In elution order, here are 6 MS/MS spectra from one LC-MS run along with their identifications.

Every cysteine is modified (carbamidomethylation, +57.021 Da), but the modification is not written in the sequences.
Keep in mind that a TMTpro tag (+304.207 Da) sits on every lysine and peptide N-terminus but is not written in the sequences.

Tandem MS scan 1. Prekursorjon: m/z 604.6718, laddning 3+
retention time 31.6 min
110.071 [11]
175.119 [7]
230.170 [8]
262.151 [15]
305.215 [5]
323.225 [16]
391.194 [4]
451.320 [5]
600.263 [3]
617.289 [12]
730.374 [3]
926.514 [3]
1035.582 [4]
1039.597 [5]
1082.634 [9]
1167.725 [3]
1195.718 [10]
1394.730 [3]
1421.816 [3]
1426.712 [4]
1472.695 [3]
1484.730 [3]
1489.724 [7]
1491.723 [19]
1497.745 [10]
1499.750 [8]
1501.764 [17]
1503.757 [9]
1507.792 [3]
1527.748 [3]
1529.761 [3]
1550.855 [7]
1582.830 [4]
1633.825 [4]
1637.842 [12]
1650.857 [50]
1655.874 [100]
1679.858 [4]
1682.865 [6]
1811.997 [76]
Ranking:
* SEEKIPEESR (99%)
Peak labels:
ion	m/z
y1	175.119
y2	262.151
tag ion	305.215
y3	391.194
y5-NH3	600.263
y5	617.289
y6	730.374
b4	1082.634
a5	1167.725
b5	1195.718
b7	1421.816
b8	1550.855
p	1811.997

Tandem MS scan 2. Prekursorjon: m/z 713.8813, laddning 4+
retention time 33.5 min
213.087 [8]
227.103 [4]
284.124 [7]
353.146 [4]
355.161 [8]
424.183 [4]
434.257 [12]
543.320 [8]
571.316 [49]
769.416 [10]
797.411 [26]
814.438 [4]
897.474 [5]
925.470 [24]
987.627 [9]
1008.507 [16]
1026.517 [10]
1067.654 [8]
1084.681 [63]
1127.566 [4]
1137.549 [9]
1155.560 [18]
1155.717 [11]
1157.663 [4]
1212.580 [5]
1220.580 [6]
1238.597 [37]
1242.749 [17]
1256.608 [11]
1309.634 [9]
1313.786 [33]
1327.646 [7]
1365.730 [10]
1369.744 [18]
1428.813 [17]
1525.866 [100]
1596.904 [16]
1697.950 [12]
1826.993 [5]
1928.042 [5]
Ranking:
* EHPEQTETAPDASAPPSVRPK (99%)
Peak labels:
ion	m/z
int PD	213.087
int PE	227.103
int APD	284.124
int PEQ	355.161
b1	434.257
a2	543.320
b2	571.316
a4	769.416
b4	797.411
a5	897.474
b5	925.470
y6	987.627
b6-H2O	1008.507
b6	1026.517
y7-NH3	1067.654
y7	1084.681
a7	1127.566
b7-H2O	1137.549
b7	1155.560
y8	1155.717
b8-H2O	1238.597
y9	1242.749
b8	1256.608
b9-H2O	1309.634
y10	1313.786
b9	1327.646
y11	1428.813
y12	1525.866
y13	1596.904
y14	1697.950
y15	1826.993
y16	1928.042

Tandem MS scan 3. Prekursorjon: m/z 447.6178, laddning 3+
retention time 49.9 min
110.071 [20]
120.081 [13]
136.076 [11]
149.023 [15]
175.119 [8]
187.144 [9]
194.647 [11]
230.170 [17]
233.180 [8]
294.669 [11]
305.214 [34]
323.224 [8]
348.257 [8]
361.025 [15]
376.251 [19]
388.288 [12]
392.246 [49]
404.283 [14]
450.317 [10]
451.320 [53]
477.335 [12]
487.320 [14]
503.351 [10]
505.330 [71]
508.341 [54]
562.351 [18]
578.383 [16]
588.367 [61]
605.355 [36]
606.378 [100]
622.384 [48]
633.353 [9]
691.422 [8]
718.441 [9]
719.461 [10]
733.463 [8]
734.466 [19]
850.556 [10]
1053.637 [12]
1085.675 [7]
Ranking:
* SLTINGK (99%)
Peak labels:
ion	m/z
tag ion	305.214
b1	392.246
y1	451.320
a2	477.335
b2-H2O	487.320
b2	505.330
y2	508.341
a3	578.383
b3-H2O	588.367
y3-NH3	605.355
b3	606.378
y3	622.384
y4-NH3	718.441
b4	719.461

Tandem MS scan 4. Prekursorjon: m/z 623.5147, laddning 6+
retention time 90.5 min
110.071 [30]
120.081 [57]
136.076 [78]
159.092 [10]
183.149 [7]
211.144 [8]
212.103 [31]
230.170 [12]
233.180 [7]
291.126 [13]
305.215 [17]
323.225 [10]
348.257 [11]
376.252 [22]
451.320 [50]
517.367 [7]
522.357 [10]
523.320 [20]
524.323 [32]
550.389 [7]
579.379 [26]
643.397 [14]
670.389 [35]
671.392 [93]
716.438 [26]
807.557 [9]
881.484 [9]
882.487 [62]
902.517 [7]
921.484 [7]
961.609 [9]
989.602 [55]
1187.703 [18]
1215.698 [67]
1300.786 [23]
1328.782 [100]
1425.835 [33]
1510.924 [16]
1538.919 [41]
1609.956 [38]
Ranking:
* DKHPELPLAVYQVSGEFAMLWHGAK (90%)
Peak labels:
ion	m/z
immonium H	110.071
immonium F	120.081
immonium Y	136.076
immonium W	159.092
int LP-CO	183.149
int LP	211.144
tag ion	305.215
y1	451.320
y2	522.357
y3	579.379
y4	716.438
y5	902.517
a3	961.609
b3	989.602
a5	1187.703
b5	1215.698
a6	1300.786
b6	1328.782
b7	1425.835
a8	1510.924
b8	1538.919
b9	1609.956

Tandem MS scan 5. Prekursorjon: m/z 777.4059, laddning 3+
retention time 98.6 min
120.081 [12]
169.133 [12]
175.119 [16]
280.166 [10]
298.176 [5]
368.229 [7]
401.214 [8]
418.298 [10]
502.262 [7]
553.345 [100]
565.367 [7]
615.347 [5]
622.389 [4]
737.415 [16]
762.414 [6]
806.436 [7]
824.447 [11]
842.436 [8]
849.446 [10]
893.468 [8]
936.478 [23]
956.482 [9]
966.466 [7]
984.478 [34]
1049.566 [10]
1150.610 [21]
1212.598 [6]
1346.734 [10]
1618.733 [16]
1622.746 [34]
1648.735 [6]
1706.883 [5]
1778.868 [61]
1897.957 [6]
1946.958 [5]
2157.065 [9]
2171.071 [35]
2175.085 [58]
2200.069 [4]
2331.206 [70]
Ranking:
* LFGDSCPVTLSSFLTPER (99%)
Peak labels:
ion	m/z
immonium F	120.081
y1	175.119
int PVT-H2O	280.166
int PVT	298.176
y3	401.214
b1	418.298
y4	502.262
b2	565.367
y5	615.347
b3	622.389
b4	737.415
y6	762.414
b5-H2O	806.436
b5	824.447
y7	849.446
y8	936.478
a6	956.482
b6-H2O	966.466
b6	984.478
y9	1049.566
y10	1150.610
y12	1346.734

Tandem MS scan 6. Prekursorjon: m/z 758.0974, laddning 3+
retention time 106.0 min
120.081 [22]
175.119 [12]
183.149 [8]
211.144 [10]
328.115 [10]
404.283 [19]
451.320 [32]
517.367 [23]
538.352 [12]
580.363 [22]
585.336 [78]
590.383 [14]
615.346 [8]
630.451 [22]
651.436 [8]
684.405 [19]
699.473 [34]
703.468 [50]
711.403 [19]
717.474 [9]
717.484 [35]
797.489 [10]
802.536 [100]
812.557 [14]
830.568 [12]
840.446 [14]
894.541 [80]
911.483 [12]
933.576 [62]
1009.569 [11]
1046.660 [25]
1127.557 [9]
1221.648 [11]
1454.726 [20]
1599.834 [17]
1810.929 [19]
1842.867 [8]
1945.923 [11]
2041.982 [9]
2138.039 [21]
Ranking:
* VSVIVMLVSEAEMEK (99%)
Peak labels:
ion	m/z
b1	404.283
y1	451.320
y2	580.363
b3	590.383
b4	703.468
y3	711.403
b5	802.536
y4	840.446
y5	911.483
b6	933.576
b7	1046.660
y7	1127.557

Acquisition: In terms of species, the sample is from Rattus norvegicus. The sample: material: hippocampus; time: young adult (8 weeks old at start); tmt mix: ethanol gavage and water gavage rats; fraction: 14. Proteins were digested with trypsin. The mass spectrometer used for acquisition was Q Exactive HF.